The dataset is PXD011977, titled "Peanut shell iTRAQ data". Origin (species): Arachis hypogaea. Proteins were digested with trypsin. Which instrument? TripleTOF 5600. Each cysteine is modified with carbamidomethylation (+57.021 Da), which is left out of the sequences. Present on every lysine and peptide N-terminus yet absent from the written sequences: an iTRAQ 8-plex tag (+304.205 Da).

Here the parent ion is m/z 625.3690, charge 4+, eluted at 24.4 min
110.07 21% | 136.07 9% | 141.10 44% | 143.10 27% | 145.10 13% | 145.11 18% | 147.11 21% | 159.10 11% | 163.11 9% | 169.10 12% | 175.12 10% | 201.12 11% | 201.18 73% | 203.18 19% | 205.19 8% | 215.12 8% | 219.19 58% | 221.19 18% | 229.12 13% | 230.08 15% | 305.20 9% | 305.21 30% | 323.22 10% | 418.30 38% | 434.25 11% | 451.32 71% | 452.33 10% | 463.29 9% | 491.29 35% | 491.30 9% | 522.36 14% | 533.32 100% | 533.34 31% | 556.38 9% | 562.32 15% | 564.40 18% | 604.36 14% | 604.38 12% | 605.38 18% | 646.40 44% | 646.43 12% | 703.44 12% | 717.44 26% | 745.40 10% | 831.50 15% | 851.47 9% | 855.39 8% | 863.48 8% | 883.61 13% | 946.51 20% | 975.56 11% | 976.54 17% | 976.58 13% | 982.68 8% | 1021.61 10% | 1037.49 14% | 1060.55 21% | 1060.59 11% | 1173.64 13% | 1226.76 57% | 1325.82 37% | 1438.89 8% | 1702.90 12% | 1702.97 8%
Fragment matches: 451.32 y1 | 883.61 y2 | 982.68 y3 | 556.38 y4^2 | 1226.76 y5 | 1325.82 y6 | 1438.89 y7 | 418.30 b1 | 533.32 b2 | 646.40 b3 | 717.44 b4 | 831.50 b5 | 946.51 b6 | 1060.55 b7 | 1173.64 b8 | 305.21 intact tag
Sequence: IDIANDNLVDEVKK
Reliability: 99%
Modified residues: only the fixed ones
Molecular formula: C89[13C]21H188N27[15N]3O34
Theoretical neutral mass: 2497.4520 Da
Precursor error: -2.0 ppm
Explained intensity: 39%
Bond coverage: 13 of 13
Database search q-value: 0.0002
Order not shown by the fragments: none